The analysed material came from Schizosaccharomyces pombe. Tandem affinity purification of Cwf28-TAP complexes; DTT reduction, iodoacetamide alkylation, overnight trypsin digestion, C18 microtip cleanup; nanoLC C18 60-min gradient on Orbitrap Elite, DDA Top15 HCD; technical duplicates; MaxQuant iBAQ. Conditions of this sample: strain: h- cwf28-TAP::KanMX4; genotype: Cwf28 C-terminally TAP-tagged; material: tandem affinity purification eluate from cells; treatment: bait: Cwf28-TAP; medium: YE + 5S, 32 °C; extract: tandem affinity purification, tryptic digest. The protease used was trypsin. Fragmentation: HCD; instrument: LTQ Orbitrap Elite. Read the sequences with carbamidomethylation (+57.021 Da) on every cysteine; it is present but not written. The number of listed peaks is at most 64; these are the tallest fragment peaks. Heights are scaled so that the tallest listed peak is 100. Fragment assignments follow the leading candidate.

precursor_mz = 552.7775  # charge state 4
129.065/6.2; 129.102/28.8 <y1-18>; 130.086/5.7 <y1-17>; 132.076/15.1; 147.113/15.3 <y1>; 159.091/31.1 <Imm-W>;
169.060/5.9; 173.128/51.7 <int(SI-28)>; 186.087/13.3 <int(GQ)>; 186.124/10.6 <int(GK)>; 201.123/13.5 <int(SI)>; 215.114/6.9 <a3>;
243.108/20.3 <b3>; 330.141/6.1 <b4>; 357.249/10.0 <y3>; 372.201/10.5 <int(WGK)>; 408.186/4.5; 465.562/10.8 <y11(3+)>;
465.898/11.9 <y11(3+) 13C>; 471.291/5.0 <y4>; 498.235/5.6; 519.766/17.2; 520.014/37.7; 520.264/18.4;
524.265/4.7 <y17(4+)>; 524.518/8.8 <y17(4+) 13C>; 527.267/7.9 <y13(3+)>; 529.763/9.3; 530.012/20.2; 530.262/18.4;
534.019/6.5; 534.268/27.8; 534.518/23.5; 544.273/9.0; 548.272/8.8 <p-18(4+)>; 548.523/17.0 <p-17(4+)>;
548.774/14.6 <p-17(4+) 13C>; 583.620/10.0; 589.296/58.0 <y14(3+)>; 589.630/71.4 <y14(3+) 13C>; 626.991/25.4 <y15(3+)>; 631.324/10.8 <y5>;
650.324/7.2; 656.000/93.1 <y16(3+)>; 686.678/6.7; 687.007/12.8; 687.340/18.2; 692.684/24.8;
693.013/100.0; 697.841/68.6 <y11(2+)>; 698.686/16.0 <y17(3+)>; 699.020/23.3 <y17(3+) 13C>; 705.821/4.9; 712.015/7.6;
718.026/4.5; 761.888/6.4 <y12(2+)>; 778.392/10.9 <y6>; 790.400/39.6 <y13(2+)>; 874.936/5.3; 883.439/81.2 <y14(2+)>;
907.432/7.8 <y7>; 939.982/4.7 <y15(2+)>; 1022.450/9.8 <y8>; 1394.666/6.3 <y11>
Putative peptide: GGQSIWGKPFKDEFCNPLK
Confidence: secure, 99%
Chemical formula: C101H150N26O28S | Monoisotopic mass: 2207.0834 Da | Bonds covered: 14 of 18 | Source protein: Peptidyl-prolyl cis-trans isomerase cyp8 (cyp8, Q09928) | Location: 337-355